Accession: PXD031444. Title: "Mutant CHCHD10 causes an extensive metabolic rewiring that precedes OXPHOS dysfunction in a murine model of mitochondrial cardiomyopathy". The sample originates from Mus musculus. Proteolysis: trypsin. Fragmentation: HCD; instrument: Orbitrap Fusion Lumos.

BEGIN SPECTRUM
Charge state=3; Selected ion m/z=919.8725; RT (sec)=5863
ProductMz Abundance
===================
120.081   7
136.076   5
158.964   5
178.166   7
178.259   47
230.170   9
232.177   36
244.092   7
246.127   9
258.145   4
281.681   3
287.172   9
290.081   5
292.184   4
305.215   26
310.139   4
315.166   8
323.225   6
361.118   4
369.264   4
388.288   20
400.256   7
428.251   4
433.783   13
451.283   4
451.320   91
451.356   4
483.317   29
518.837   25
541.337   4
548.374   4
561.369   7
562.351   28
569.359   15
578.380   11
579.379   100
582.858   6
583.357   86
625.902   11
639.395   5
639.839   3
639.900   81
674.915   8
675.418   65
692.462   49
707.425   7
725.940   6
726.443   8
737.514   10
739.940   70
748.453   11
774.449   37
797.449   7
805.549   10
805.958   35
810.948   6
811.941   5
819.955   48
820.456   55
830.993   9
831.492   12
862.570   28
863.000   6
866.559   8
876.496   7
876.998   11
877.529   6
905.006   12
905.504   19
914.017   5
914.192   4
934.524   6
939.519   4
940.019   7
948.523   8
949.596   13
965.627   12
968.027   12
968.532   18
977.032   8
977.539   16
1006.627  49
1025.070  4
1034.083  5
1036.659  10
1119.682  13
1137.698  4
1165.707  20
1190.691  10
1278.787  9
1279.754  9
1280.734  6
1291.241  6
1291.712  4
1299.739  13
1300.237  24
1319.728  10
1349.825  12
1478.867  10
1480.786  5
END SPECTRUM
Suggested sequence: (+304.21)-K(+304.21)EVAELAEC(+57.02)IGSGLIQK(+304.21)
Match probability: 0.99
Alternative assignments: none in contention
Formula: C103[13C]21H212N24[15N]6O36S
Monoisotopic mass: 2756.5928 Da
Explained intensity: 68%
Cleavages seen: 16 of 16
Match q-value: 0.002
Protein: Long-chain-fatty-acid--CoA ligase 1 (Acsl1, P41216)
Location: 125-141
Organism: Mus musculus
Residues the ladder does not order: none
What each peak is: 258.145 = internal IGS, 281.681 = y(2)-NH3++, 290.081 = internal EC(+57.02), 305.215 = tag ion, 315.166 = internal IGSG, 361.118 = internal AEC(+57.02), 369.264 = b(1)++, 433.783 = b(2)++, 451.320 = y(1)+, 483.317 = b(3)++, 518.837 = b(4)++, 561.369 = y(2)-H2O+, 562.351 = y(2)-NH3+, 579.379 = y(2)+, 583.357 = b(5)++, 639.900 = b(6)++, 675.418 = b(7)++, 692.462 = y(3)+, 737.514 = b(1)+, 739.940 = b(8)++, 805.549 = y(4)+, 810.948 = b(9)-H2O++, 819.955 = b(9)++, 820.456 = b(9)++ isotope, 862.570 = y(5)+, 866.559 = b(2)+, 876.496 = b(10)++, 876.998 = b(10)++ isotope, 905.006 = b(11)++, 905.504 = b(11)++ isotope, 914.192 = parent-NH3+++, 939.519 = b(12)-H2O++, 940.019 = b(12)-H2O++ isotope, 948.523 = b(12)++, 949.596 = y(6)+, 965.627 = b(3)+, 968.027 = b(13)-H2O++, 968.532 = b(13)-H2O++ isotope, 977.032 = b(13)++, 977.539 = b(13)++ isotope, 1006.627 = y(7)+, 1025.070 = b(14)-NH3++, 1036.659 = b(4)+, 1165.707 = b(5)+, 1278.787 = b(6)+, 1349.825 = b(7)+, 1478.867 = b(8)+